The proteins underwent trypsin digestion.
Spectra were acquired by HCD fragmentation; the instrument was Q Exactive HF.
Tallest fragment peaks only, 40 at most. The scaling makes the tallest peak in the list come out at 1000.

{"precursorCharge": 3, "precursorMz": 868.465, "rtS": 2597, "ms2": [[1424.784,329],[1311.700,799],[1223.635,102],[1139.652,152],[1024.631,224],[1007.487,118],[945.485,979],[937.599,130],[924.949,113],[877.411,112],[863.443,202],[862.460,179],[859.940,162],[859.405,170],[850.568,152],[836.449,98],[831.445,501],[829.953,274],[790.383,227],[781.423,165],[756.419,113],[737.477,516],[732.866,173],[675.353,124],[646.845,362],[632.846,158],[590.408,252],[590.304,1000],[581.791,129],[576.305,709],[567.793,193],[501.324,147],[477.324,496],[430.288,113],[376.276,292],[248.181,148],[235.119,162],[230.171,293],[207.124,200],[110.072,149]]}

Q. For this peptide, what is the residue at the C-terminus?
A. It is lysine (K).

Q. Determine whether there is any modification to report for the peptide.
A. Affirmative: a TMT 6/10/11-plex tag on the N-terminus and a TMT 6/10/11-plex tag on K21.

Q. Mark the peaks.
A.
590.304 b10 2+
945.485 b8
1311.700 y10
737.477 y4
831.445 b7
477.324 y2
646.845 b11 2+
1424.784 y11
230.171 cleaved tag
376.276 y1
829.953 y13 2+
590.408 y3
790.383 b14 2+
1024.631 y7
207.124 int. PH-CO
862.460 precursor-H2O 3+
732.866 b13 2+
781.423 y12 2+
235.119 int. PH
1139.652 y8
850.568 y5
110.072 imm H
501.324 b3
937.599 y6
581.791 b10-NH3 2+
675.353 b12 2+
1007.487 b18 2+
430.288 b2
924.949 b17-H2O 2+
877.411 b16 2+

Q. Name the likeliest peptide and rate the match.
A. {"[TMT6plex]-SIAGGTDNPHIGDDSSIFITK[TMT6plex]": "almost certain, 99%"}

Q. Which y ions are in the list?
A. y1, y2, y3, y4, y5, y6, y7, y8, y10, y11, y12 and y13.

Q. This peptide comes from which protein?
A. Disks large homolog 1 (Dlg1, Q62696), residues 237 to 257.